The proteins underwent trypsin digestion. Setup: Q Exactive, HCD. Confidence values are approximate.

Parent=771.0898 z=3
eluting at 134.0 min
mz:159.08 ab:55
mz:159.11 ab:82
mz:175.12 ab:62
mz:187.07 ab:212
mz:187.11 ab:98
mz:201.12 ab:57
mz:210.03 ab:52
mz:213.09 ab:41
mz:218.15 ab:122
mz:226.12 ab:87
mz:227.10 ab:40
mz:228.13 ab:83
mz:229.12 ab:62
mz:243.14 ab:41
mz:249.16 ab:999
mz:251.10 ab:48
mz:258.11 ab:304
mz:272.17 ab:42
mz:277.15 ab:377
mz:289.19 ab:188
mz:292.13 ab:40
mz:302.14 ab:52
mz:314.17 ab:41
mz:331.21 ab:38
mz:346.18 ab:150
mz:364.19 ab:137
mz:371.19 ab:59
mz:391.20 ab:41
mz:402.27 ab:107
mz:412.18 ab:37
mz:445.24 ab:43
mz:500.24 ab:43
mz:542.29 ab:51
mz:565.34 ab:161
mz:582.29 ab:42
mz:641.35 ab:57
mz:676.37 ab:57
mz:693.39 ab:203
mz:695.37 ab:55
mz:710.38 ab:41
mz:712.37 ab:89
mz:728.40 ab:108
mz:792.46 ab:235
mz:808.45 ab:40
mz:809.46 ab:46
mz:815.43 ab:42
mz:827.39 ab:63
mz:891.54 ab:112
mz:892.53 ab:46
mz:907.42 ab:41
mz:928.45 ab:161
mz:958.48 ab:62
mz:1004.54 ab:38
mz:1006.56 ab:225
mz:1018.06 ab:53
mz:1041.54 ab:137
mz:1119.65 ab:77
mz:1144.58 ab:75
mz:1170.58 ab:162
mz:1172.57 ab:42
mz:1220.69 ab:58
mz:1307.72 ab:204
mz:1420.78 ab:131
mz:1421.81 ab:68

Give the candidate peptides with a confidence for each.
{"LYSVDANKLSTLDVVQYLAAK": "99%"}

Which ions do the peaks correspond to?
internal DA-CO = 159.08, internal SV-CO = 159.11, internal DA = 187.07, internal SV = 187.11, y(2)-NH3 = 201.12, y(2) = 218.15, internal VQ = 228.13, internal LD = 229.12, internal NK = 243.14, a(2) = 249.16, internal YS = 251.10, b(2) = 277.15, y(3) = 289.19, internal QY = 292.13, internal SVD = 302.14, internal DVV = 314.17, b(3)-H2O = 346.18, b(3) = 364.19, internal VQY = 391.20, y(4) = 402.27, b(4)-H2O = 445.24, y(5) = 565.34, y(6)-NH3 = 676.37, y(6) = 693.39, y(7) = 792.46, y(8) = 891.54, b(9) = 1004.54, y(9) = 1006.56, y(19)++ = 1018.06, y(10) = 1119.65, y(11) = 1220.69, y(12) = 1307.72

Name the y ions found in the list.
y2, y3, y4, y5, y6, y7, y8, y9, y10, y11, y12 and y19.

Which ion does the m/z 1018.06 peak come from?
m/z: 1018.06 | Ion: y(19)++ | Description: the last 19 residues (SVDANKLSTLDVVQYLAAK), charge 2+

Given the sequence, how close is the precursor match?
The calculated m/z equals 771.0896; accordingly, the error equals +0.2 ppm.

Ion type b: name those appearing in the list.
b2, b3 and b9.